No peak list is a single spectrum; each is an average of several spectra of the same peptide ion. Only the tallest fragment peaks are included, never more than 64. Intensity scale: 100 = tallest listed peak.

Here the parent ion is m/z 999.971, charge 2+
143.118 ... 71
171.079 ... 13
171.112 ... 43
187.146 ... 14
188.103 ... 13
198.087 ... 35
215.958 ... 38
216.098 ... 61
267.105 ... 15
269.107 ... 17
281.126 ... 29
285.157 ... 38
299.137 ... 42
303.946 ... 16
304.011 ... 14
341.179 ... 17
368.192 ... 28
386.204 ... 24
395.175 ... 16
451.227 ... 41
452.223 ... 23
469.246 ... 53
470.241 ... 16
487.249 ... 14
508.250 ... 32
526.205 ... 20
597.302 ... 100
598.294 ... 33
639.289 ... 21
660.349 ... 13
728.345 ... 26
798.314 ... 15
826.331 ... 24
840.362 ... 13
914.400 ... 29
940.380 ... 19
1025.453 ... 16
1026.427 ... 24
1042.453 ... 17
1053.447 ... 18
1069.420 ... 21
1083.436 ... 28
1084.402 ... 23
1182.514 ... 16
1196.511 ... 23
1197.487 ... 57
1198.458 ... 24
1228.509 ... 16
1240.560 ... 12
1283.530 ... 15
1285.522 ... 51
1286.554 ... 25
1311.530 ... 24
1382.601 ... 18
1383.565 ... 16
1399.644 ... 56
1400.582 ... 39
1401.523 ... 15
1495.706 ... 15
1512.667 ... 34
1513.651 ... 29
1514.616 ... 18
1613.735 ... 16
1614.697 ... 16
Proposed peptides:
- AVNTTLNGGEQWMHEGAIA: almost certain
Modified residues: none; Monoisotopic mass: 1997.9265 Da; Matched intensity: 51%; Cleavages seen: 11 of 18; Species: Escherichia coli; Residues whose order the peaks leave open: A1-V2, G9-E10, H14-A19
Labelled peaks: 143.118 = a_2; 171.112 = b_2; 188.103 = int. NT-28; 198.087 = int. NT-18; 216.098 = int. NT; 267.105 = int. HE; 269.107 = int. MH; 285.157 = b_3; 368.192 = b_4-18; 386.204 = b_4; 469.246 = b_5-18; 470.241 = b_5-17; 487.249 = b_5; 597.302 = y_6; 728.345 = y_7; 826.331 = b_15-17(2+); 914.400 = y_8; 1025.453 = y_9-17; 1042.453 = y_9; 1228.509 = y_11; 1285.522 = y_12; 1382.601 = y_13-17; 1399.644 = y_13; 1495.706 = y_14-17; 1512.667 = y_14; 1513.651 = y_14+i; 1613.735 = y_15

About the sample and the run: The sample under study is from Escherichia coli. These are HCD spectra.